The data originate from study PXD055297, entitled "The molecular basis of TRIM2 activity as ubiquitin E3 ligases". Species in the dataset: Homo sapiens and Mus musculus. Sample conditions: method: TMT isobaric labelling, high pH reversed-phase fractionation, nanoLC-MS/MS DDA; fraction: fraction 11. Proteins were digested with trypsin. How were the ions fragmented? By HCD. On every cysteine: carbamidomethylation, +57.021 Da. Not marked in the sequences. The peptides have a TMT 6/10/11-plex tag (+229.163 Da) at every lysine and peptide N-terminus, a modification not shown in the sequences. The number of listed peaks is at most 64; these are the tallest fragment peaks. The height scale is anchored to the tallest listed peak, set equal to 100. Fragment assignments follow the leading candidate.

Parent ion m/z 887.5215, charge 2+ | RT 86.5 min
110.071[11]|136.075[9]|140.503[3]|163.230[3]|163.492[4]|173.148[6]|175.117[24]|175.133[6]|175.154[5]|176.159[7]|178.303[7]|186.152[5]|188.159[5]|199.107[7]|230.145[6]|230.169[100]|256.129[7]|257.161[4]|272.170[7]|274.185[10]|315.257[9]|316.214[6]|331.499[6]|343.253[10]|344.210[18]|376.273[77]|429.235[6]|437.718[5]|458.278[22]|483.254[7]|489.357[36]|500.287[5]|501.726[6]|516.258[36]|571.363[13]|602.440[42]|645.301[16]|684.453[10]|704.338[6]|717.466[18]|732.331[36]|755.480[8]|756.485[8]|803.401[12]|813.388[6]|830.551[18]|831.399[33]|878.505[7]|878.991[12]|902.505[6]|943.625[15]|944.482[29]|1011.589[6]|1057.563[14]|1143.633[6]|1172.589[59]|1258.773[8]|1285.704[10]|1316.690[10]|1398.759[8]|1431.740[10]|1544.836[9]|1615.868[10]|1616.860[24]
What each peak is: y1 = 376.273; y2 = 489.357; y3 = 602.440; y4 = 717.466; y5 = 830.551; y6 = 943.625; y9 = 1258.773; b1 = 344.210; b3 = 516.258; b4 = 645.301; b5 = 732.331; b6 = 831.399; b7 = 944.482; b8 = 1057.563; b9 = 1172.589; b11 = 1398.759; b6-H2O = 813.388; a1 = 316.214; a5 = 704.338; a6 = 803.401; parent-H2O²⁺ = 878.505; tag ion = 230.169
Sequence: NGDESVLLDIIK
Confidence: secure, 99%
Elemental formula: C73[13C]8H138N16[15N]2O25; Theoretical neutral mass: 1773.0290 Da; Precursor error: -0.3 ppm; Matched intensity: 63%; Cleavages seen: 10 of 11; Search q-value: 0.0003; Specificity: one end was not made by the enzyme; Residues the ladder does not order: G2-D3